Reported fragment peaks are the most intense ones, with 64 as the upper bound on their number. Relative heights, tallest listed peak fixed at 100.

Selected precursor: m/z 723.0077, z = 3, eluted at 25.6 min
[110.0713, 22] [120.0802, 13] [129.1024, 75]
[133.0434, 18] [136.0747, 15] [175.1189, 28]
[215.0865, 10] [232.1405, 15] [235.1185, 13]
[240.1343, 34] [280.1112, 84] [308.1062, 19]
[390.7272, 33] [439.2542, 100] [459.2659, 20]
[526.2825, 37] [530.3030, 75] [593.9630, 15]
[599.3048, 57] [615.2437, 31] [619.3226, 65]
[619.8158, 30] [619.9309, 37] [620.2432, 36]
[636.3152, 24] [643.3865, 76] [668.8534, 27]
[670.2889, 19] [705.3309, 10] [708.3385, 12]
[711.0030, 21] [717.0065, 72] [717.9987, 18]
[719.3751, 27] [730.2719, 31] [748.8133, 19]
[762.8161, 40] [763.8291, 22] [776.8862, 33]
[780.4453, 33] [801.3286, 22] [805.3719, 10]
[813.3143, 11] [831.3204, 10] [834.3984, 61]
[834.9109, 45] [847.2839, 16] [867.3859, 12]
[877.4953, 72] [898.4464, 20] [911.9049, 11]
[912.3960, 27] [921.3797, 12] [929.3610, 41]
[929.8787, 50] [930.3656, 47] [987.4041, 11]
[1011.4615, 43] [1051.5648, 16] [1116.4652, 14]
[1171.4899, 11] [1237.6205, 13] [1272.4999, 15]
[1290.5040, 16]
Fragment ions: 110.0713 imm(H), 175.1189 y1, 215.0865 a2, 232.1405 y2, 235.1185 internal PH, 390.7272 y7++, 439.2542 y8++, 459.2659 y4, 526.2825 y10++, 530.3030 y5, 599.3048 y17+++, 615.2437 b5, 619.3226 y12++, 643.3865 y6, 668.8534 y13++, 717.0065 precursor-H2O+++, 719.3751 y14++, 730.2719 b6, 762.8161 b14++, 776.8862 y15++, 780.4453 y7, 813.3143 b7-H2O, 831.3204 b7, 834.3984 y16++, 877.4953 y8, 898.4464 y17++, 911.9049 b17++, 987.4041 b9, 1051.5648 y10, 1116.4652 b10, 1237.6205 y12, 1272.4999 b12-H2O, 1290.5040 b12
Candidate sequences: {"(pyro)-QMEKDDTVGESSPHIANIGR": "99%"}
Modifications: cyclisation to pyroglutamate on the N-terminus
Formula: C89H143N27O34S
Calculated mass: 2166.0011 Da
Precursor mass error: +0.1 ppm
Neutral mass: 2166.001 Da

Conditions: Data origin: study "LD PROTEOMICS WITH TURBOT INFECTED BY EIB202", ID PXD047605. Species: Scophthalmus maximus. Conditions of this sample: material: liver lipid droplets; time: 48 hours post-injection; treatment: PBS injection (control). The peptides come from proteins digested with trypsin. The measurements used Q Exactive HF as the mass spectrometer and HCD for fragmentation.